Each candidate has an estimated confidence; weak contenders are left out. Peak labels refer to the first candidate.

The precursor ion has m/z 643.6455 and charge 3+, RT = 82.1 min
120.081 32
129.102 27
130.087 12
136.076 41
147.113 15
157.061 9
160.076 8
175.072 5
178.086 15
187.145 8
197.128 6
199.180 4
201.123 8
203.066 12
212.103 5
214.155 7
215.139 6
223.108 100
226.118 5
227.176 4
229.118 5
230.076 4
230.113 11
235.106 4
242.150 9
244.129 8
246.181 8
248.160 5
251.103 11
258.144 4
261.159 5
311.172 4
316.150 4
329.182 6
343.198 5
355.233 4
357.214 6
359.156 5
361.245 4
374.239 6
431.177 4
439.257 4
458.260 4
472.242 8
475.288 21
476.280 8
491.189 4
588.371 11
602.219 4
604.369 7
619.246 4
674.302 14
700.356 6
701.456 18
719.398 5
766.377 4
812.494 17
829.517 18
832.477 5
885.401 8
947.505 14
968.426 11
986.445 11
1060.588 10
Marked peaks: 147.11: y1 +K, 248.16: y2 +T, 361.25: y3 +I, 604.37: y5 +KD, 719.40: y6 +D, 832.48: y7 +I, 947.51: y8 +D, 1060.59: y9 +I, 766.38: y13 2+, 251.10: b2 +SY, 129.10: y1-H2O, 130.09: y1-NH3, 458.26: y4-H2O, 700.36: y12-NH3 2+, 223.11: a2, 187.15: internal IT-CO, 197.13: internal IT-H2O, 201.12: internal ID-CO, 214.16: internal QI-CO, 215.14: internal IT, 229.12: internal ID, 230.08: internal DN, 242.15: internal QI, 244.13: internal DK, 357.21: internal IDK, 359.16: internal DKD, 472.24: internal DIDK, 491.19: internal FDNN, 120.08: F immonium, 136.08: Y immonium
Top candidate: SYFDNNQIDIDKDITK
Match probability: 0.99
Elemental formula: C84H129N21O31 | Monoisotopic mass: 1927.9163 Da | Precursor mass error: -0.9 ppm | Share of listed intensity explained: 58% | Cleavages seen: 10 of 15 | Precursor neutral mass: 1927.915 Da | Order not shown by the fragments: S1-Y2, D4-Q7, K12-D13

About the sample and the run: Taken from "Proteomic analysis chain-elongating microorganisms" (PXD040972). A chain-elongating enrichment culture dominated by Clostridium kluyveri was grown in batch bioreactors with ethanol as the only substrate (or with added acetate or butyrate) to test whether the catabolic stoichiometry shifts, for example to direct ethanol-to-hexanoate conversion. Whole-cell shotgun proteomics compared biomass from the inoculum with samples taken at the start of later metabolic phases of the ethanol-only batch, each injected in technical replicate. Sample conditions: organism: Clostridium kluyveri-dominated enrichment culture; material: cell pellet; medium: mineral medium. Protease: trypsin. The instrument in this experiment was Q Exactive; ions were fragmented by HCD.